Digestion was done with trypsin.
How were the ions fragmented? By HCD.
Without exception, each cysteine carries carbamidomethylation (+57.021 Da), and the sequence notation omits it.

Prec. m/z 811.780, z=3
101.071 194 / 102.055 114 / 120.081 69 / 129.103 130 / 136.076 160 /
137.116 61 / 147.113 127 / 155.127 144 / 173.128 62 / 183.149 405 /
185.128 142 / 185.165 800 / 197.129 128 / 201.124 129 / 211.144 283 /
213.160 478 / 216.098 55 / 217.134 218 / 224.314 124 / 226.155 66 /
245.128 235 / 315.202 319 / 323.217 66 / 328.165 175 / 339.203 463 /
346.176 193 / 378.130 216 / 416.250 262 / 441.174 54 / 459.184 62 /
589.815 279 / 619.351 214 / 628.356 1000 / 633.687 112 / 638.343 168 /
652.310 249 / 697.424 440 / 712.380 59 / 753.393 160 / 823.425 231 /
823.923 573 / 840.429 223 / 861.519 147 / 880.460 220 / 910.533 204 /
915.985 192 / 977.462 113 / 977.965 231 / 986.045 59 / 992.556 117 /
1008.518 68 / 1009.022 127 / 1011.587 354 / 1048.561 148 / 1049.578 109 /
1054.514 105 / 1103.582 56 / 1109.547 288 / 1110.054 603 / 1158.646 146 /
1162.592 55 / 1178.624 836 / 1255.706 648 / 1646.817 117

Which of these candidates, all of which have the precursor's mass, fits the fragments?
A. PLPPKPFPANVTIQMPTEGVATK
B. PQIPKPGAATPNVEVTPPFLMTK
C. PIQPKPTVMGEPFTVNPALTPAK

C = PIQPKPTVMGEPFTVNPALTPAK. How many b and y ions match? 5 for A, 2 for B and 17 for C.

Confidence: 0.99
Marked peaks:
y1: 147.113
y3: 315.202
y4: 416.250
y7: 697.424
y9: 910.533
y10: 1011.587
y11: 1158.646
y12: 1255.706
y12^2: 628.356
b2: 211.144
b3: 339.203
b8: 861.519
b9: 992.556
b10: 1049.578
b11: 1178.624
b11^2: 589.815
b12^2: 638.343
y1-H2O: 129.103
y2-NH3: 201.124
y12-H2O^2: 619.351
y14-H2O^2: 712.380
y21-NH3^2: 1103.582
b14-H2O^2: 753.393
a2: 183.149
int AL: 185.128
int PF-CO: 217.134
int PK: 226.155
int PF: 245.128
int PFT-H2O: 328.165
int PFT: 346.176
imm. Q: 101.071
imm. E: 102.055
imm. F: 120.081